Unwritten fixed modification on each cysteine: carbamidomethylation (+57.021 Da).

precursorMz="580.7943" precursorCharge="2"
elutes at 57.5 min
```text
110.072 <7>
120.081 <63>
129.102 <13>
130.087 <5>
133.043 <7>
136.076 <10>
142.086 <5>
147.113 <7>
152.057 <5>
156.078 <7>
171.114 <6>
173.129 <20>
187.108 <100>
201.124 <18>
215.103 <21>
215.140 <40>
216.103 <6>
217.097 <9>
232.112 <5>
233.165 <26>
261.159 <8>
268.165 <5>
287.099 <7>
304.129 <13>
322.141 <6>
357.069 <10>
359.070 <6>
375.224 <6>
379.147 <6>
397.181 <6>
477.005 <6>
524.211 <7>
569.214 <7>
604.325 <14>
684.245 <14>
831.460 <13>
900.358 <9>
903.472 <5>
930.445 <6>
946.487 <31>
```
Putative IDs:
* DVDGGLTQIDK	99%
Modifications: none
Molecular formula: C48H81N13O20
Bonds covered: 5 of 10
Neutral mass: 1159.574 Da
Order not shown by the fragments: D1-V2, G4-L6, T7-Q8, I9-D10
Peak identities:
mz,ion
147.113,y1
375.224,y3
604.325,y5
831.460,y8
946.487,y9
215.103,b2
129.102,y1-H2O
130.087,y1-NH3
187.108,a2

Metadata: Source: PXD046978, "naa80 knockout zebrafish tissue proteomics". Sampled organism(s): Danio rerio. The peptides result from digestion with trypsin. Acquisition details: instrument Orbitrap Exploris 480, fragmentation HCD.